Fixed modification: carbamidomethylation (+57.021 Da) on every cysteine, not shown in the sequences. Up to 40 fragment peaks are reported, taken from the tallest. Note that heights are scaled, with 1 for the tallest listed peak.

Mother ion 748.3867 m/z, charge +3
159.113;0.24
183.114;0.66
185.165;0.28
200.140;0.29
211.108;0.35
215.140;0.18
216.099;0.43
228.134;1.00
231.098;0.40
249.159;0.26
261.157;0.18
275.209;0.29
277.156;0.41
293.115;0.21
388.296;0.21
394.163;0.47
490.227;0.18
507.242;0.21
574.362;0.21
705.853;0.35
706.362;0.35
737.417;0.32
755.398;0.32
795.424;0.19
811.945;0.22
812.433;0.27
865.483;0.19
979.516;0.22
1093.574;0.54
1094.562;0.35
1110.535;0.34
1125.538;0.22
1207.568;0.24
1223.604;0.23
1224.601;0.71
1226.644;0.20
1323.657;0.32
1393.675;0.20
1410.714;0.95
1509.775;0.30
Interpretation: LNTEYLVSVMNNQYGELKK
Reliability: 99%
Molecular formula: C99H159N25O32S | Theoretical neutral mass: 2242.1304 Da | Observed mass: 2242.138 Da
Fragment assignments: 275.209 [y2], 388.296 [y3], 574.362 [y5], 737.417 [y6], 865.483 [y7], 979.516 [y8], 1093.574 [y9], 1224.601 [y10], 1323.657 [y11], 1410.714 [y12], 705.853 [y12 2+], 1509.775 [y13], 755.398 [y13 2+], 811.945 [y14 2+], 228.134 [b2], 1207.568 [y10-NH3], 1393.675 [y12-NH3], 211.108 [b2-NH3], 200.140 [a2], 216.099 [NT internal], 231.098 [TE internal], 249.159 [YL-CO internal], 277.156 [YL internal], 293.115 [EY internal], 394.163 [TEY internal]

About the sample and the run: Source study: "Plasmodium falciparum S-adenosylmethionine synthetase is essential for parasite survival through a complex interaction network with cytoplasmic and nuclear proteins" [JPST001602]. Sample conditions: organism: Plasmodium falciparum; strain: NF54; extract: streptavidin pull-down of biotinylated proteins; method: nanoLC-MS/MS Orbitrap Exploris 480 DDA positive mode. Digest: trypsin. How were the ions fragmented? By HCD.